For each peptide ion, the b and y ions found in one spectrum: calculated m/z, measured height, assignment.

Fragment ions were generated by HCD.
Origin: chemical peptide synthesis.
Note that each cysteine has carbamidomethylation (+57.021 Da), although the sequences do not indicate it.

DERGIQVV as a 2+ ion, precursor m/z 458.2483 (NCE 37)
1) 118.086|359 "y1"
2) 217.155|151 "y2"
3) 229.603|7 "b4^2+"
4) 245.077|40 "b2"
5) 286.145|31 "b5^2+"
6) 350.175|8 "b6^2+"
7) 401.178|105 "b3"
8) 458.199|197 "b4"
9) 571.283|604 "b5"
10) 699.342|1000 "b6"
11) 798.410|67 "b7"

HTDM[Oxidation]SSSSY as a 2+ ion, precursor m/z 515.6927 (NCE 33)
1) 182.081|1000 "y1"
2) 239.114|303 "b2"
3) 269.113|409 "y2"
4) 354.141|107 "b3"
5) 501.176|211 "b4"
6) 588.208|132 "b5"
7) 762.272|115 "b7"
8) 849.304|85 "b8"

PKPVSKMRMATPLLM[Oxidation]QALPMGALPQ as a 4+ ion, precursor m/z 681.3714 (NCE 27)
1) 147.076|315 "y1"
2) 226.155|98 "b2"
3) 244.129|1000 "y2"
4) 357.213|36 "y3"
5) 442.246|58 "b12^3+"
6) 517.635|28 "b14^3+"
7) 528.296|27 "b9^2+"
8) 566.647|83 "b15^3+"
9) 609.333|162 "b16^3+"
10) 614.339|25 "b11^2+"
11) 616.312|25 "y6"
12) 633.012|302 "b17^3+"
13) 670.707|43 "b18^3+"
14) 703.058|23 "b19^3+"
15) 713.365|212 "y7"
16) 719.407|112 "b13^2+"
17) 775.949|136 "b14^2+"
18) 789.424|71 "b22^3+"
19) 826.449|59 "y8"
20) 849.467|95 "b15^2+"
21) 913.496|68 "b16^2+"
22) 949.015|230 "b17^2+"
23) 1005.557|204 "b18^2+"
24) 1183.633|109 "b22^2+"

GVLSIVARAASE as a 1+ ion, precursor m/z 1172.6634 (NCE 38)
1) 157.097|229 "b2"
2) 235.092|61 "y2"
3) 270.181|646 "b3"
4) 357.213|1000 "b4"
5) 470.297|223 "b5"
6) 533.268|156 "y5"
7) 569.366|91 "b6"
8) 604.305|116 "y6"
9) 640.403|50 "b7"
10) 703.373|72 "y7"
11) 796.504|452 "b8"
12) 816.457|71 "y8"
13) 867.541|48 "b9"
14) 903.489|63 "y9"
15) 938.578|62 "b10"
16) 1025.610|137 "b11"

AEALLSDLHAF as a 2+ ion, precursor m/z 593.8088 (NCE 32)
1) 166.086|51 "y1"
2) 201.087|1000 "b2"
3) 237.123|24 "y2"
4) 272.124|967 "b3"
5) 374.182|377 "y3"
6) 385.208|197 "b4"
7) 401.708|14 "y7^2+"
8) 487.266|191 "y4"
9) 498.292|23 "b5"
10) 602.293|88 "y5"
11) 689.325|486 "y6"
12) 802.409|507 "y7"
13) 915.493|175 "y8"
14) 986.531|222 "y9"

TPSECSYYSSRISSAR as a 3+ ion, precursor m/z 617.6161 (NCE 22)
1) 199.108|240 "b2"
2) 286.140|38 "b3"
3) 415.182|123 "b4"
4) 432.238|40 "y8^2+"
5) 513.770|35 "y9^2+"
6) 595.302|40 "y10^2+"
7) 638.818|176 "y11^2+"
8) 718.833|514 "y12^2+"
9) 783.354|236 "y13^2+"
10) 826.870|1000 "y14^2+"
11) 875.397|137 "y15^2+"

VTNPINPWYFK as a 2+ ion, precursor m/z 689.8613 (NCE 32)
1) 147.113|100 "y1"
2) 201.123|237 "b2"
3) 294.181|128 "y2"
4) 315.166|71 "b3"
5) 412.219|47 "b4"
6) 457.245|174 "y3"
7) 532.782|375 "y8^2+"
8) 589.803|104 "y9^2+"
9) 643.324|67 "y4"
10) 740.377|660 "y5"
11) 854.420|541 "y6"
12) 967.504|165 "y7"
13) 1064.556|1000 "y8"
14) 1178.599|218 "y9"

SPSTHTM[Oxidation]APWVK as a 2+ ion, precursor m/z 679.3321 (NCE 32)
1) 147.113|1000 "y1"
2) 185.092|392 "b2"
3) 246.181|657 "y2"
4) 272.124|131 "b3"
5) 373.172|111 "b4"
6) 415.179|134 "b8^2+"
7) 432.261|160 "y3"
8) 463.705|280 "b9^2+"
9) 493.250|353 "y8^2+"
10) 510.231|212 "b5"
11) 529.313|725 "y4"
12) 543.774|262 "y9^2+"
13) 556.745|226 "b10^2+"
14) 587.290|332 "y10^2+"
15) 600.350|338 "y5"
16) 606.279|64 "b11^2+"
17) 611.278|251 "b6"
18) 635.816|327 "y11^2+"
19) 747.386|296 "y6"
20) 758.314|201 "b7"
21) 829.351|725 "b8"
22) 848.433|645 "y7"
23) 985.492|483 "y8"
24) 1086.540|212 "y9"
25) 1112.483|393 "b10"
26) 1173.572|254 "y10"